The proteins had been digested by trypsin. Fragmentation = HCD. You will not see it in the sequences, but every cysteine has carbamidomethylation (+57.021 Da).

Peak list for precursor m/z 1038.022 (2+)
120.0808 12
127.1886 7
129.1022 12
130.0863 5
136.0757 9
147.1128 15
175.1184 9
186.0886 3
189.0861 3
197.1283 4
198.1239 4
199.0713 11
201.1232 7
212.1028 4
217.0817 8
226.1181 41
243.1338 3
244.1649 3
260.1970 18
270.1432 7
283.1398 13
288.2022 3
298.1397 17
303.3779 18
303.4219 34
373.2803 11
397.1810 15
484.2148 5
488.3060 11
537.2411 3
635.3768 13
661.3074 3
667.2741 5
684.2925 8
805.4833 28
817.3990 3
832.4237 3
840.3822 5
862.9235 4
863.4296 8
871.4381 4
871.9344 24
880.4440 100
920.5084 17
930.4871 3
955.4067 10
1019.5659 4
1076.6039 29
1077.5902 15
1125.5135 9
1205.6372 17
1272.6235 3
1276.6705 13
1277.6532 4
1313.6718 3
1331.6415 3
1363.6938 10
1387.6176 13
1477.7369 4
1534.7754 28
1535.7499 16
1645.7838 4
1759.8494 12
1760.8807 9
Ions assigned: y1 147.1128, y2 260.1970, y3 373.2803, y4 488.3060, y5 635.3768, y7 805.4833, y8 920.5084, y9 1019.5659, y10 1076.6039, y11 1205.6372, y12 1276.6705, y13 1363.6938, y14 1477.7369, y15 1534.7754, y17++ 880.4440, b2 217.0817, y1-H2O 129.1022, y1-NH3 130.0863, y16-NH3 1645.7838, y17-H2O++ 871.4381, y17-NH3++ 871.9344, b2-H2O 199.0713, b3-H2O 298.1397, a2 189.0861, int QG 186.0886, int VP 197.1283, int PQ-CO 198.1239, int TV 201.1232, int PQ 226.1181, int PQG 283.1398, int PQGN 397.1810, int PQGNS 484.2148, Imm-F 120.0808
Leading candidate: DTVPQGNSAEGVDGIFDIIK, probability 0.99
Formula: C90H143N23O33
Calculated monoisotopic mass: 2074.0219 Da
Intensity explained: 68%
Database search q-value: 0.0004
Observed mass: 2074.029 Da
Residues the ladder does not order: D1-T2, P4-Q5, G14-I15